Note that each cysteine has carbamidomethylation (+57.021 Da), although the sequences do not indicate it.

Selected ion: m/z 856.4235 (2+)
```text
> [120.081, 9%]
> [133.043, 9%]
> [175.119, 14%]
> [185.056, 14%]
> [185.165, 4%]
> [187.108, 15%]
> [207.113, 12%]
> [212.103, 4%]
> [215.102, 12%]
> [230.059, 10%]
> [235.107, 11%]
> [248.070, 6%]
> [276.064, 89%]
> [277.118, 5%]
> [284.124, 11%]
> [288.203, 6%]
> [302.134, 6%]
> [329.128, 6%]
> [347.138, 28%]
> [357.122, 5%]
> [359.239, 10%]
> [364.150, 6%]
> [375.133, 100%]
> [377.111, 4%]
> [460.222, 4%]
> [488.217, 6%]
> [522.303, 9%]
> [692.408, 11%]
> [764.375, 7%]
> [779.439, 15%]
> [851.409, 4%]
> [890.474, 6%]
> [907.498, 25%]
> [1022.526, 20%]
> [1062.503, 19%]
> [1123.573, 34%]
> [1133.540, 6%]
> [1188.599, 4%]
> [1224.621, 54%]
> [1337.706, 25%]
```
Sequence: CDVLTTDQSGLYALR
Posterior probability: 0.99
Runners-up: none found
Calculated monoisotopic mass: 1710.8247 Da
Mass error: +4.5 ppm
Intensity explained: 78%
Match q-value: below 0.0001
Protein: General L-amino acid-binding periplasmic protein (aapJ, B6EHS9)
Location: 194-208
Measured neutral mass: 1710.832 Da
Labelled peaks: 133.043 [a1]; 175.119 [y1]; 207.113 [int(YA-CO)]; 235.107 [int(YA)]; 248.070 [a2]; 276.064 [b2]; 288.203 [y2]; 347.138 [a3]; 357.122 [b3-H2O]; 359.239 [y3]; 375.133 [b3]; 460.222 [a4]; 488.217 [b4]; 522.303 [y4]; 692.408 [y6]; 779.439 [y7]; 890.474 [y8-NH3]; 907.498 [y8]; 1022.526 [y9]; 1123.573 [y10]; 1224.621 [y11]; 1337.706 [y12]
Likely interfering peptide: DVSFEAPNSPNMFQK, charge 2, m/z 855.89; its peaks: 215.102 [b2]; 302.134 [b3]; 764.375 [y6]; 851.409 [y7]; 1062.503 [y9]; 1133.540 [y10]

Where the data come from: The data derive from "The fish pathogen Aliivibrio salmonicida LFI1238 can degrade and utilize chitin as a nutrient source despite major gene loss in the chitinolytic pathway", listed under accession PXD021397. Species sampled: Aliivibrio salmonicida LFI1238. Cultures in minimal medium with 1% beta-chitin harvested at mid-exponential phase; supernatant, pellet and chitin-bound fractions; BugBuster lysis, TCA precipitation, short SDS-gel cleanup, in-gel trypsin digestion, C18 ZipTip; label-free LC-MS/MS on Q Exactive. Sample conditions: strain: LFI1238; medium: minimal medium with 1% beta-chitin as sole carbon source; time: mid-exponential phase. Proteins were proteolysed with trypsin. The instrument was Q Exactive, and the fragmentation method was HCD.